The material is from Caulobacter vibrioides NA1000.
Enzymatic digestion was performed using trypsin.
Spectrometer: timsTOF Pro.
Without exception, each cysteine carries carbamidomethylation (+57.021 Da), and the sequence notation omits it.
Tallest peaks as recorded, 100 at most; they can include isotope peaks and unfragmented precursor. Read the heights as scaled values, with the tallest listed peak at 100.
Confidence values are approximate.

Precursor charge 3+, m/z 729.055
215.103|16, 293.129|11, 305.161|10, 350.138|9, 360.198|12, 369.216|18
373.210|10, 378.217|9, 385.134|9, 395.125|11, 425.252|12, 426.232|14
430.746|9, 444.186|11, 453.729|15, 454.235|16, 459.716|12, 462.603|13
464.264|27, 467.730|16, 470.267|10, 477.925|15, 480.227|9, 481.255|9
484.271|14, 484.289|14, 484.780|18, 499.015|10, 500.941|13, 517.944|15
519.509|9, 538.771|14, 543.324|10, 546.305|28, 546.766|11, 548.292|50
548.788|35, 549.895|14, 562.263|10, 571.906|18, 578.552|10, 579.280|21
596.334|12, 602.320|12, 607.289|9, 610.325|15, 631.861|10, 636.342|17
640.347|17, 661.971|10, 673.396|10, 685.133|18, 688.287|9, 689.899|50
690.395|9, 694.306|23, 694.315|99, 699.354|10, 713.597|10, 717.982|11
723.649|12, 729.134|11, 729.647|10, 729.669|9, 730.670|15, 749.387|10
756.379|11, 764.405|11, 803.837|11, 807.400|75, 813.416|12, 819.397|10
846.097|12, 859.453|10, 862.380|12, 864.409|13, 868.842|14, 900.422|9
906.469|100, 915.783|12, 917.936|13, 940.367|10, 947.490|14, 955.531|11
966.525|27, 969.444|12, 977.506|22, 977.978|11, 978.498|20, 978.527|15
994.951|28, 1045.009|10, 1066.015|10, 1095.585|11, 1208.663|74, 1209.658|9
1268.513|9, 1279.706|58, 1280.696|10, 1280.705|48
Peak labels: y(4) = 464.26, y(5) = 579.28, y(6) = 694.32, y(7) = 807.40, y(8) = 906.47, y(8)²⁺ = 453.73, y(9) = 977.51, y(11)²⁺ = 610.33, b(4) = 470.27, b(9) = 966.53, b(10) = 1095.59, b(10)²⁺ = 548.29, b(11) = 1208.66, b(12) = 1279.71, b(12)²⁺ = 640.35, b(13)²⁺ = 689.90, y(2)-NH3 = 305.16, y(5)-NH3 = 562.26, b(7)-H2O = 764.41, int. QPSL = 426.23, y(8)²⁺ 13C = 454.24, b(13)²⁺ 13C = 690.40, b(11) 13C = 1209.66, b(12) 13C = 1280.71
Assignment: EALRQPSLAELAVLDDAAFR (confidence 90%)
Molecular formula: C96H157N27O31
Residues whose order the peaks leave open: E1-R4, Q5-A9, A17-R20